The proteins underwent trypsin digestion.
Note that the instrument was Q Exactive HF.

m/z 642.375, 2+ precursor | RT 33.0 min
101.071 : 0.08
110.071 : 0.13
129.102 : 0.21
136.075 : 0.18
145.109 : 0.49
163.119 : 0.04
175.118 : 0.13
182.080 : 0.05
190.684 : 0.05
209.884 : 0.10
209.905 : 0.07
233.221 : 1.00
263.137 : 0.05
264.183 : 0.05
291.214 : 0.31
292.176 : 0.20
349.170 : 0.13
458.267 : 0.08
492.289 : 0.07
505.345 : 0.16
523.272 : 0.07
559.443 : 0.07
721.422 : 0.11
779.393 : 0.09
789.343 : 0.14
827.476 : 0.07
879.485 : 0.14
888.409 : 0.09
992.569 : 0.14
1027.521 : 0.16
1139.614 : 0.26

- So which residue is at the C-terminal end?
  K, that is, lysine.

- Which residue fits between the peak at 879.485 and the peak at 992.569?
  The interval measures 113.084 and matches leucine or isoleucine (L/I), residue mass 113.084.

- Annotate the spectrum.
  291.214: y1 +K[iTRAQ4plex] | 505.345: y3 +TI | 721.422: y5 +TD | 879.485: y7 +SA | 992.569: y8 +I | 292.176: b1 +[iTRAQ4plex]-F | 492.289: b3 +IS | 779.393: b6 +ATD | 264.183: a1 | 145.109: whole tag

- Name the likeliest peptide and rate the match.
  [iTRAQ4plex]-FISATDTIK[iTRAQ4plex]
Estimated probability: 99%

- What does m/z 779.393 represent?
  m/z 779.393 is due to b6, that is, the first 6 residues (FISATD), charge 1+.